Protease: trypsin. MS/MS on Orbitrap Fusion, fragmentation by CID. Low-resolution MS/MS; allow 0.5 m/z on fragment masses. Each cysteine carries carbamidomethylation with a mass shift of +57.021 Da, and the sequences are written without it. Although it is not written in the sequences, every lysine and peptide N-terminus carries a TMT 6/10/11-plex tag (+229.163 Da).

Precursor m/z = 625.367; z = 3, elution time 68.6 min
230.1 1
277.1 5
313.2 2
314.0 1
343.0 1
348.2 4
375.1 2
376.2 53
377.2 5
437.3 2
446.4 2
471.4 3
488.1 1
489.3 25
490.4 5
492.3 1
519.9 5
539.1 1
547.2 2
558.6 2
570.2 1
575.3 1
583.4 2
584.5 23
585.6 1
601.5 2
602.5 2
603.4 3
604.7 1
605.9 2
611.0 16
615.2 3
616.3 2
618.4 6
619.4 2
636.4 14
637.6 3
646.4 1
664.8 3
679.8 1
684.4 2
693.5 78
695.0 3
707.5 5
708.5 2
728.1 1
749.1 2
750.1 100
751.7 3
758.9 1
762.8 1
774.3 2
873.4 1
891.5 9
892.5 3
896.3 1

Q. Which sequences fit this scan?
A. IFQSSVFEAFLK, 0.99

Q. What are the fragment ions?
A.
750.1: b11 2+
693.5: b10 2+
376.2: y1
489.3: y2
584.5: b8 2+
611.0: b9-H2O 2+
636.4: y3
891.5: b6
519.9: b7 2+
377.2: y1 13C
707.5: y4
471.4: y2-H2O
892.5: b6 13C
437.3: b6-H2O 2+
708.5: y4 13C